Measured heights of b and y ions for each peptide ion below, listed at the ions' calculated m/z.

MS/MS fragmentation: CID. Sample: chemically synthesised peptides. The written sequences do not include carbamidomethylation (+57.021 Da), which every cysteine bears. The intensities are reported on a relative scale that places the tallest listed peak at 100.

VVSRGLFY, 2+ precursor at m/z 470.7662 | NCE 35
182.081/41.0 "y(1)",199.144/24.0 "b(2)",286.176/1.0 "b(3)",329.150/47.0 "y(2)",371.698/3.0 "y(6) 2+",380.229/11.0 "b(7) 2+",421.232/3.0 "y(7) 2+",442.234/12.0 "y(3)",499.255/3.0 "y(4)",612.383/51.0 "b(6)"
655.356/2.0 "y(5)",742.388/100.0 "y(6)",759.451/93.0 "b(7)",841.457/4.0 "y(7)"

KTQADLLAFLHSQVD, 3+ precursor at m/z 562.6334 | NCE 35
233.113/4.0 "y(2)",421.243/2.0 "b(8) 2+",494.777/1.0 "b(9) 2+",544.273/2.0 "b(5)",551.319/2.0 "b(10) 2+",619.848/3.0 "b(11) 2+",657.357/1.0 "b(6)",663.364/1.0 "b(12) 2+",698.347/1.0 "y(6)",727.394/52.0 "b(13) 2+"
770.441/1.0 "b(7)",776.928/100.0 "b(14) 2+",779.399/1.0 "y(14) 2+",845.415/1.0 "y(7)"

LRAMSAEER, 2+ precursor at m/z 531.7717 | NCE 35
175.119/13.0 "y(1)",270.192/7.0 "b(2)",304.162/71.0 "y(2)",380.195/1.0 "b(7) 2+",397.179/1.0 "y(7) 2+",433.204/2.0 "y(3)",444.716/2.0 "b(8) 2+",472.270/4.0 "b(4)",475.230/6.0 "y(8) 2+",504.241/8.0 "y(4)"
559.302/2.0 "b(5)",591.273/7.0 "y(5)",630.339/8.0 "b(6)",722.314/6.0 "y(6)",759.382/100.0 "b(7)",793.351/26.0 "y(7)",888.424/25.0 "b(8)"

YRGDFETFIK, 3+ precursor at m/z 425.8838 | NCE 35
130.602/2.9 "y(2) 2+",147.113/7.1 "y(1)",246.614/11.4 "b(4) 2+",254.660/14.3 "y(4) 2+",260.197/7.1 "y(2)",319.181/2.9 "y(5) 2+",320.172/38.6 "b(2)",384.669/98.6 "b(6) 2+",392.716/11.4 "y(6) 2+",407.265/24.3 "y(3)"
435.193/14.3 "b(7) 2+",492.220/35.7 "b(4)",508.313/100.0 "y(4)",556.790/15.7 "y(9) 2+",565.269/14.3 "b(9) 2+",637.356/17.1 "y(5)",639.289/20.0 "b(5)",768.331/7.1 "b(6)",1016.447/1.4 "b(8)"